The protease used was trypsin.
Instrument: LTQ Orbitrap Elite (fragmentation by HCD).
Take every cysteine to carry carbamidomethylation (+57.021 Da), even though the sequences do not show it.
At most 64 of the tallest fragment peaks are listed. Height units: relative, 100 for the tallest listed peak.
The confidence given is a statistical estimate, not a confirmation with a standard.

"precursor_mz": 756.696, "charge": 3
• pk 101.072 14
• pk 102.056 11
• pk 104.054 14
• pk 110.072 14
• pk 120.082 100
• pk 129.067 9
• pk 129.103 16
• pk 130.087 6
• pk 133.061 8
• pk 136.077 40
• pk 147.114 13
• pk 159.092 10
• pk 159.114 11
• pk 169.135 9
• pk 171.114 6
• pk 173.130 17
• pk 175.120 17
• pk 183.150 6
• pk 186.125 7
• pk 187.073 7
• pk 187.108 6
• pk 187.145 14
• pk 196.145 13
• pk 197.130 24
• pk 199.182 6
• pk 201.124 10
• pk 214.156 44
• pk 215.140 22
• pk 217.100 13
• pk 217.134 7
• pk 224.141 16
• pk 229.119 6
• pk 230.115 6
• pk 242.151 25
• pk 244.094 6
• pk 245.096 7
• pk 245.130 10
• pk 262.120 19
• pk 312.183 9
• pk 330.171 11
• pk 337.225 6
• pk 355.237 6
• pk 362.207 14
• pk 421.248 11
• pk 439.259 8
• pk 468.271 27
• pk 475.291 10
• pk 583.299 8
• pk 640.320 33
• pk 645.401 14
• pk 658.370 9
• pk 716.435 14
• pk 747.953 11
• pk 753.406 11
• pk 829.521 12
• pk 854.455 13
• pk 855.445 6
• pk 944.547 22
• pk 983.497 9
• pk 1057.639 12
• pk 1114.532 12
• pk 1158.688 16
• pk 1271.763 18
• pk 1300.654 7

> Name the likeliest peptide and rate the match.
FNETDTLFSVMETLGN[+0.9840]GVHR
Posterior probability: 99%

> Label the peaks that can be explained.
102.056 [E immonium]; 104.054 [M immonium]; 110.072 [H immonium]; 120.082 [F immonium]; 175.120 [y_1]; 245.096 [b_2-NH3]; 262.120 [b_2]; 312.183 [y_2]; 330.171 [internal-DTL]; 362.207 [internal-TLF]; 468.271 [y_4]; 583.299 [y_5]; 640.320 [y_6]; 753.406 [y_7]; 854.455 [y_8]; 983.497 [y_9]; 1114.532 [y_10]

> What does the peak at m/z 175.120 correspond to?
Ion: y_1. m/z: 175.120. Corresponds to the last residue (R), charge 1+.

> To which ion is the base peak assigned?
For m/z 120.082, the assignment is F immonium: the immonium ion of phenylalanine.

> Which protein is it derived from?
Protein SDS23 (SDS24, Q5A744), residues 267 to 286.

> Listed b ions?
b2.